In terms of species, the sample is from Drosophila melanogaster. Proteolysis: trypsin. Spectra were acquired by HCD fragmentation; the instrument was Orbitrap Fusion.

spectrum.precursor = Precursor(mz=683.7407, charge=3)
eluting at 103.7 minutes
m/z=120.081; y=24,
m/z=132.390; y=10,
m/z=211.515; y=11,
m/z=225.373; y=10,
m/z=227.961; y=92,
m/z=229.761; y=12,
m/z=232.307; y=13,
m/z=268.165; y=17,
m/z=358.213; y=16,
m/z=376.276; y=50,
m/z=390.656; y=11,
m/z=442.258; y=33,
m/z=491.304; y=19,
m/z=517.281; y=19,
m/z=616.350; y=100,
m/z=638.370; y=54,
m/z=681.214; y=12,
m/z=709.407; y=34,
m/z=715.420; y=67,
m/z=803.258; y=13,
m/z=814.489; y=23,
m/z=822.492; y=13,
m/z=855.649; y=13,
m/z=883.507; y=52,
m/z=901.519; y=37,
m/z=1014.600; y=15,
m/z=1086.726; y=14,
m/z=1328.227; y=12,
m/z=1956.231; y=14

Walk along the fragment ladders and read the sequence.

The precursor's neutral mass is 2048.200 Da, given m/z 683.7407 and charge 3+.

Series: y; read from: C-terminus; start: water plus a proton (19.018):
y1 376.276: +357.258 = K(+229.16)
y2 491.304: +115.028 = D
y3 638.370: +147.066 = F
y4 709.407: +71.037 = A
y5 822.492: +113.085 = L/I
What is left from the last y ion to MH+: 1226.72 = unidentified residues

b-ion ladder, read starting at the N-terminus, from a single proton (1.007):
b 517.281: +516.274 = a gap (could be T + W, after taking off the terminal +229.16, in either order)
b 616.350: +99.069 = V
b 715.420: +99.070 = V
b 814.489: +99.069 = V
b 901.519: +87.030 = S
b 1014.600: +113.081 = L/I

Given the precursor mass, the b ion at 1014.600 and the y ion at 822.492 break bonds that are 213.12 apart: a gap (could be G + R, or N + V, in either order)

Sequence with mass gaps: [gap 516.274]VVVSL[gap 213.12]LAFDK(+229.16). L is written for L/I.

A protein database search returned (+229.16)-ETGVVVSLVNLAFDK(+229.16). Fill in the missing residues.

- (+229.16)-ETG: calculated 516.275, observed 516.274
- VN: calculated 213.111, observed 213.12
Peptide mass: 2048.192 Da (calculated).

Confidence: very high
What each peak is: 120.081 [imm(F)] | 376.276 [y1] | 491.304 [y2] | 517.281 [b3] | 616.350 [b4] | 638.370 [y3] | 709.407 [y4] | 715.420 [b5] | 814.489 [b6] | 822.492 [y5] | 883.507 [b7-H2O] | 901.519 [b7] | 1014.600 [b8]